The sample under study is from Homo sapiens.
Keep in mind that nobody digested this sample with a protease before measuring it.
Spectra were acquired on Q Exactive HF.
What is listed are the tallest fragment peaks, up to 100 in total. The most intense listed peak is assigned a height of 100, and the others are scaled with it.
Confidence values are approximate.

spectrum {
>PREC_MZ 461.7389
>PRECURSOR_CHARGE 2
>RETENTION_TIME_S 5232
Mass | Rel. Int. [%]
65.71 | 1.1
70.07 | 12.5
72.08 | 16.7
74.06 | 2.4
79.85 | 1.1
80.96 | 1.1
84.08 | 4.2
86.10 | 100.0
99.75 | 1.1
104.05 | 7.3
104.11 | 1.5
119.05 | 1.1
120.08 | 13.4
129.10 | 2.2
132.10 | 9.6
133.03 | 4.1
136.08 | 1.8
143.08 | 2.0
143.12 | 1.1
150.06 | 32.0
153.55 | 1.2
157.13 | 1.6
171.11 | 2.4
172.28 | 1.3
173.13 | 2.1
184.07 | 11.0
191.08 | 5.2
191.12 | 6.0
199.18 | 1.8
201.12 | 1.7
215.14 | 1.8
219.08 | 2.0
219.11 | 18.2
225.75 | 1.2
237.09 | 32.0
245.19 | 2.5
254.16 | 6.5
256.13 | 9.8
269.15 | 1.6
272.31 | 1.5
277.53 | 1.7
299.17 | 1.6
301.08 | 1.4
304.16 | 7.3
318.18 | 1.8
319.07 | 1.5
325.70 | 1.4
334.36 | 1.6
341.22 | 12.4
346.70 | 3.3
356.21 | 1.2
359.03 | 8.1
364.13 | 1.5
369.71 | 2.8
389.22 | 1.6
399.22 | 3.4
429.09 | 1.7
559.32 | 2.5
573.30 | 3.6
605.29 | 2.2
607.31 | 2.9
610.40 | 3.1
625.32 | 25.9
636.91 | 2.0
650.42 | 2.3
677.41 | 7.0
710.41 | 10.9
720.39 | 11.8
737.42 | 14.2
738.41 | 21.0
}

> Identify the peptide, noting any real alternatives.
FAVPTGISM
P(correct): 95%

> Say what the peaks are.
* 70.07 = P immonium
* 72.08 = V immonium
* 74.06 = T immonium
* 86.10 = L/I immonium
* 104.05 = M immonium
* 120.08 = F immonium
* 143.12 = AV-CO internal
* 150.06 = y1
* 171.11 = AV internal
* 173.13 = IS-CO internal
* 191.12 = a2
* 201.12 = IS internal
* 219.08 = y2-H2O
* 219.11 = b2
* 237.09 = y2
* 256.13 = PTG internal
* 318.18 = b3
* 573.30 = b6

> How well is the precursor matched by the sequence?
Since the calculated m/z is 461.7388, the error works out to +0.3 ppm.

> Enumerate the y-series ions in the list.
y1 and y2.

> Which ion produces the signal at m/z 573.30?
That peak, m/z 573.30, is b6: the first 6 residues (FAVPTG), charge 1+.